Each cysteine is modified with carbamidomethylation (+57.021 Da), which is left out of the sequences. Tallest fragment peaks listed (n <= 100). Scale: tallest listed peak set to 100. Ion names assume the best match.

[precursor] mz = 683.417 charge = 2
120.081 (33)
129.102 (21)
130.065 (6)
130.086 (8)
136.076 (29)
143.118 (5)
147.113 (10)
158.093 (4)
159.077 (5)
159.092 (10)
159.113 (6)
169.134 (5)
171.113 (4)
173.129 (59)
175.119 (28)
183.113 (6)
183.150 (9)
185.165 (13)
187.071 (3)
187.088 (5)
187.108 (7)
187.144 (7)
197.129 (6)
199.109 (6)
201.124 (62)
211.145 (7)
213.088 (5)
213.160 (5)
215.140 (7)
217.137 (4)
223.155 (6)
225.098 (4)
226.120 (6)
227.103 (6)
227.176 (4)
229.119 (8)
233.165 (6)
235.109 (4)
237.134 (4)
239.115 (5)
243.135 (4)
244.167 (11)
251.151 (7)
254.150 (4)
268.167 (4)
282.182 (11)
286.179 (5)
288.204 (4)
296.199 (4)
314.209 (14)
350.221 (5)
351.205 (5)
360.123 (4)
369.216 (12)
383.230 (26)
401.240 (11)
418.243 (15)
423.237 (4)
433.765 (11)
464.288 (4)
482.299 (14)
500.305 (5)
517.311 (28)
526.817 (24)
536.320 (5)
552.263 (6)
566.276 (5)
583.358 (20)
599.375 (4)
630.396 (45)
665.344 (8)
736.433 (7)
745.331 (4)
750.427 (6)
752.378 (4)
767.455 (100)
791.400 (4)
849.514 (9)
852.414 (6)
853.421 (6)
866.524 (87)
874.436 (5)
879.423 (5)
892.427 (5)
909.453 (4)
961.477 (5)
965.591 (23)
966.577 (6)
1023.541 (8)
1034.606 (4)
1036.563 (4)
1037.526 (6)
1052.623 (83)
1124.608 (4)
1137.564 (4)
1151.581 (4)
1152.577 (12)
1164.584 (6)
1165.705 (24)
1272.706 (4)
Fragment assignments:
mz,ion
175.119,y1 +R
418.243,y4 +TAA
517.311,y5 +V
630.396,y6 +L
767.455,y7 +H
866.524,y8 +V
433.765,y8^2
965.591,y9 +V
1052.623,y10 +S
526.817,y10^2
1165.705,y11 +I
583.358,y11^2
201.124,b2 +SL
314.209,b3 +I
401.240,b4 +S
500.305,b5 +V
599.375,b6 +V
736.433,b7 +H
849.514,b8 +L
158.093,y1-NH3
750.427,y7-NH3
1034.606,y10-H2O
183.113,b2-H2O
296.199,b3-H2O
383.230,b4-H2O
482.299,b5-H2O
173.129,a2
159.113,internal SV-CO
185.165,internal LV-CO
187.108,internal SV
213.160,internal LV
223.155,internal HL-CO
227.176,internal LI
237.134,internal VH
251.151,internal HL
268.167,internal SVV-H2O
286.179,internal SVV
350.221,internal VHL
423.237,internal SVVH
Candidate sequences:
1. SLISVVHLVTAAR, probability 0.99
PTMs: none
Elemental formula: C61H108N18O17
Theoretical neutral mass: 1364.8140 Da
Cleavages seen: 9 of 12
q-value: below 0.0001
Protein: CDP-diacylglycerol--inositol 3-phosphatidyltransferase (CDIPT, A0A6J2EVH9)
Precursor neutral mass: 1364.819 Da
Stretches of unproven order: S1-L2, T10-A12

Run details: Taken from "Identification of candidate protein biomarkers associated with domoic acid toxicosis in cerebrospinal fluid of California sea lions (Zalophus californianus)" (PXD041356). The sample analysed here came from Zalophus californianus. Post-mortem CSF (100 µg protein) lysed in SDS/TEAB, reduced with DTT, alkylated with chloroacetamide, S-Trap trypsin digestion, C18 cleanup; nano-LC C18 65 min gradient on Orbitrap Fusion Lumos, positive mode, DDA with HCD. Protease used: trypsin. The spectra were recorded on Orbitrap Fusion Lumos.